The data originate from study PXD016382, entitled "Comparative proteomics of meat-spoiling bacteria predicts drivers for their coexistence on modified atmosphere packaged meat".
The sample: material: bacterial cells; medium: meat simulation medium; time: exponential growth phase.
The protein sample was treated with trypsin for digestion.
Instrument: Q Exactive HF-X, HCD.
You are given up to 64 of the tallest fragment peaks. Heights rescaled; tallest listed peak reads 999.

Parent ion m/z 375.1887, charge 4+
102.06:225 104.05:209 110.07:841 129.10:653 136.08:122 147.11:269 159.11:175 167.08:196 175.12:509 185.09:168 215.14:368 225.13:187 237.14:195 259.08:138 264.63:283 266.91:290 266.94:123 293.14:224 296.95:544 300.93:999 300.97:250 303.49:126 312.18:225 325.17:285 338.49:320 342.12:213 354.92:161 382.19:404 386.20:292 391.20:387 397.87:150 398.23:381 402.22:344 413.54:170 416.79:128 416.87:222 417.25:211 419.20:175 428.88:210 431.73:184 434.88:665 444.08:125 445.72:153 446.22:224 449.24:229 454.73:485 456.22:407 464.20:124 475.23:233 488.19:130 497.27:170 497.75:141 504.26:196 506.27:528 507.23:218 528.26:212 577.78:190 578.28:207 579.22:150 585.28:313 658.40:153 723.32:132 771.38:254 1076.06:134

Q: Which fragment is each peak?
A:
- 175.12: y(1)+
- 391.20: y(3)+
- 528.26: y(4)+
- 264.63: y(4)++
- 585.28: y(5)+
- 293.14: y(5)++
- 771.38: y(7)+
- 386.20: y(7)++
- 454.73: y(8)++
- 303.49: y(8)+++
- 504.26: y(9)++
- 577.78: y(10)++
- 419.20: y(11)+++
- 445.72: y(8)-H2O++
- 225.13: b(2)-H2O+
- 215.14: a(2)+
- 102.06: Imm-E
- 104.05: Imm-M
- 110.07: Imm-H
- 578.28: y(10)++ isotope

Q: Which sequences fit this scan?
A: IETM[Oxidation]VHSVGHSER
Confidence: 0.99

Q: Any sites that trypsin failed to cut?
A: No site was missed.

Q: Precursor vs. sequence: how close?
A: Compared with the calculated m/z (375.1833), the error amounts to +14.3 ppm.

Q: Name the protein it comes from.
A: Valine--tRNA ligase (valS, A0AAW9KDL0, Carnobacterium maltaromaticum), residues 338 to 350.